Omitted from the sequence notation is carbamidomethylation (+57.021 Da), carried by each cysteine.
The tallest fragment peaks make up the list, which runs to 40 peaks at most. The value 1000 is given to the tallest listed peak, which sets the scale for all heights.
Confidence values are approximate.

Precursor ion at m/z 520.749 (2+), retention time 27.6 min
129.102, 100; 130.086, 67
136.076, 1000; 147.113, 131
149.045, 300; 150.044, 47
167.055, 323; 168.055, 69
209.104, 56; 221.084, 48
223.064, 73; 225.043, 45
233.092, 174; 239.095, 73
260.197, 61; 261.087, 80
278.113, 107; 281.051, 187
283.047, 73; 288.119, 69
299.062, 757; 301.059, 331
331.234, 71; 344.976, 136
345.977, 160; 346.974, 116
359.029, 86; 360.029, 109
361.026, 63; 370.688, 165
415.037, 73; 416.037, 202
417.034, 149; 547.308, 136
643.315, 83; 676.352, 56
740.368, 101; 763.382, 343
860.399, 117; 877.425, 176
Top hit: YNSESEALK
Match confidence: 0.99
Modified residues: none | Molecular formula: C44H69N11O18 | Calculated mass: 1039.4822 Da | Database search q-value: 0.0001 | Protein: AP-5 complex subunit zeta-1 C-terminal TPR domain-containing protein (EHI_178870, C4LUV1) | Protein's organism: Entamoeba histolytica | Neutral mass: 1039.483 Da
Labelled peaks:
129.102, 100 = y(1)-H2O; 130.086, 67 = y(1)-NH3
136.076, 1000 = immonium Y; 147.113, 131 = y(1)
149.045, 300 = ?; 150.044, 47 = ?
167.055, 323 = ?; 168.055, 69 = ?
209.104, 56 = ?; 221.084, 48 = ?
223.064, 73 = ?; 225.043, 45 = ?
233.092, 174 = ?; 239.095, 73 = ?
260.197, 61 = y(2); 261.087, 80 = b(2)-NH3
278.113, 107 = b(2); 281.051, 187 = ?
283.047, 73 = ?; 288.119, 69 = SEA internal
299.062, 757 = ?; 301.059, 331 = ?
331.234, 71 = y(3); 344.976, 136 = ?
345.977, 160 = ?; 346.974, 116 = ?
359.029, 86 = ?; 360.029, 109 = ?
361.026, 63 = ?; 370.688, 165 = ?
415.037, 73 = ?; 416.037, 202 = ?
417.034, 149 = ?; 547.308, 136 = y(5)
643.315, 83 = ?; 676.352, 56 = y(6)
740.368, 101 = ?; 763.382, 343 = y(7)
860.399, 117 = y(8)-NH3; 877.425, 176 = y(8)

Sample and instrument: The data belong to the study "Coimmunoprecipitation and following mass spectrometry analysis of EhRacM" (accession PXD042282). The analysed material came from Entamoeba histolytica HM-1:IMSS. Experimental condition: strain: HM-1:IMSS; material: trophozoites; genotype: empty vector (pEhEx-HA mock); treatment: DSP crosslinking; medium: BIS medium; extract: anti-HA co-immunoprecipitation eluate. The peptides come from proteins digested with trypsin. These spectra were measured on Orbitrap Fusion Lumos.